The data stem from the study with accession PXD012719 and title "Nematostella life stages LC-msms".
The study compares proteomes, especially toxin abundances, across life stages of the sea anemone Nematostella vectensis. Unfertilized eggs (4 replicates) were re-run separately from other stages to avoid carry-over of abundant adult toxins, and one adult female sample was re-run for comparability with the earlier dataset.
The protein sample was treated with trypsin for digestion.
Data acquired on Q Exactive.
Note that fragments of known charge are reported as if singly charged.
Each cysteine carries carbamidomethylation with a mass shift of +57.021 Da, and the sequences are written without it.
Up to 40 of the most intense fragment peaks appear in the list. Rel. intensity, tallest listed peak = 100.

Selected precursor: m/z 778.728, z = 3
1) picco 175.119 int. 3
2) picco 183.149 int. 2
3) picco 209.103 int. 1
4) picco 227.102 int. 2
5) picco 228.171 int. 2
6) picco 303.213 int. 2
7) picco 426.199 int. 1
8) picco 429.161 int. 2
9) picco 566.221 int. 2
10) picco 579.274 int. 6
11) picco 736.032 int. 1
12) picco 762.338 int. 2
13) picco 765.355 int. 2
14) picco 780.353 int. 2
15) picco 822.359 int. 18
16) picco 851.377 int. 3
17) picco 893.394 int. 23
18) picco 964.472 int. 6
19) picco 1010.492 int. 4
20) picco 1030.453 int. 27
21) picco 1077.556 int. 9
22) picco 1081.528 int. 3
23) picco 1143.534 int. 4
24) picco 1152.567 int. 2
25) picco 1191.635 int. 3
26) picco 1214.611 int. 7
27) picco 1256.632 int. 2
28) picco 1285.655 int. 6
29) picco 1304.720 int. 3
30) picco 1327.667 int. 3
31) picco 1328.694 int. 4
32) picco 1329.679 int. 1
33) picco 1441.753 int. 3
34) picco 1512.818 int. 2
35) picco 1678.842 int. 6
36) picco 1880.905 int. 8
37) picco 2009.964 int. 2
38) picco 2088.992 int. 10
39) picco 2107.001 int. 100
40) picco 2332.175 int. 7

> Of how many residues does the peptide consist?
21 residues in total.

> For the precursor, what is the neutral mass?
Neutral mass = 3 × (m/z − 1.00728) = 2333.162 Da.

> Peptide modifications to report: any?
None.

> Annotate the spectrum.
175.119 = y1+ +R; 579.274 = y4+ +MCL; 822.359 = y7+ +GAD; 893.394 = y8+ +A; 1030.453 = y9+ +H; 1143.534 = y10+ +I; 1256.632 = y11+ +L; 1327.667 = y12+ +A; 1678.842 = y15+ +HTI; 1880.905 = y17+ +SD; 2009.964 = y18+ +E; 2107.001 = y19+ +P; 736.032 = y20+++ +V; 228.171 = b2+ +KV; 1191.635 = b11+; 1304.720 = b12+ +I; 1512.818 = b14+ +HA; 2088.992 = y19-H2O+; 209.103 = internal-HA; 227.102 = internal-PE; 429.161 = internal-PESD; 566.221 = internal-PESDH

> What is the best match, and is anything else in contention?
KVPESDHTIALIHAGADMCLR (99%)